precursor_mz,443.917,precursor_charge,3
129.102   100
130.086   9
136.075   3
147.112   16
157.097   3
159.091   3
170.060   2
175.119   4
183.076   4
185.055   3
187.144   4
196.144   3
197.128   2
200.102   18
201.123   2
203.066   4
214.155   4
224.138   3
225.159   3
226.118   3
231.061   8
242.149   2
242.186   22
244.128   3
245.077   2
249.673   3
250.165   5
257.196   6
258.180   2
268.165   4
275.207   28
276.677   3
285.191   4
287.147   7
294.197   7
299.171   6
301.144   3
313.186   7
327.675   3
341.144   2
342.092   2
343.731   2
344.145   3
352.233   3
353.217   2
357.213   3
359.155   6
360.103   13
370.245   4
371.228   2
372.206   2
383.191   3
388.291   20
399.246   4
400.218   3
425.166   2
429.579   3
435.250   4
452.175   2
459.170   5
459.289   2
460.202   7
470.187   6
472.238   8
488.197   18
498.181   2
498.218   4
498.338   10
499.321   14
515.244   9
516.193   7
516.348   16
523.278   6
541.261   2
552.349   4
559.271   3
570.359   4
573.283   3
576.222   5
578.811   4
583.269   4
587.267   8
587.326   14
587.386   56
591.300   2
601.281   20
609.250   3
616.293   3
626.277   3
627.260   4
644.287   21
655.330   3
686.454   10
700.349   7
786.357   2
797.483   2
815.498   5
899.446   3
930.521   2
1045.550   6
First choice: (carb)-LKDDEVAQLKK
Confidence: very high
Calculated mass: 1328.7300 Da
Share of listed intensity explained: 74%
From protein: L-lactate dehydrogenase B chain (LDHB, P07195)
Taxon: Homo sapiens
Neutral mass: 1328.729 Da
Order not shown by the fragments: none
Assigned peaks:
mz,ion
147.112,y1
275.207,y2
388.291,y3
516.348,y4
587.386,y5
294.197,y5^2
686.454,y6
343.731,y6^2
815.498,y7
930.521,y8
1045.550,y9
523.278,y9^2
587.326,y10^2
157.097,b1
285.191,b2
400.218,b3
515.244,b4
644.287,b5
130.086,y1-NH3
258.180,y2-NH3
498.338,y4-H2O
499.321,y4-NH3
250.165,y4-NH3^2
570.359,y5-NH3
797.483,y7-H2O
399.246,y7-H2O^2
578.811,y10-NH3^2
268.165,b2-NH3
383.191,b3-NH3
498.218,b4-NH3
626.277,b5-H2O
627.260,b5-NH3
129.102,a1
257.196,a2
616.293,a5
200.102,internal AQ
203.066,internal DD-CO
214.155,internal QL-CO
231.061,internal DD
242.149,internal QL
242.186,internal LK
244.128,internal KD
245.077,internal DE
299.171,internal VAQ
313.186,internal AQL
342.092,internal DDE-H2O
344.145,internal DEV
359.155,internal KDD
360.103,internal DDE
370.245,internal QLK
459.170,internal DDEV
488.197,internal KDDE

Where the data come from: Sample source (organism): Homo sapiens. Experimental condition: clinical group: histologically normal; time: fetal; material: testis; extract: basic reversed-phase peptide fractionation; method: basic reversed-phase fractionation, LTQ Orbitrap Elite; fraction: 10. Proteins were proteolysed with trypsin. MS/MS fragmentation: HCD.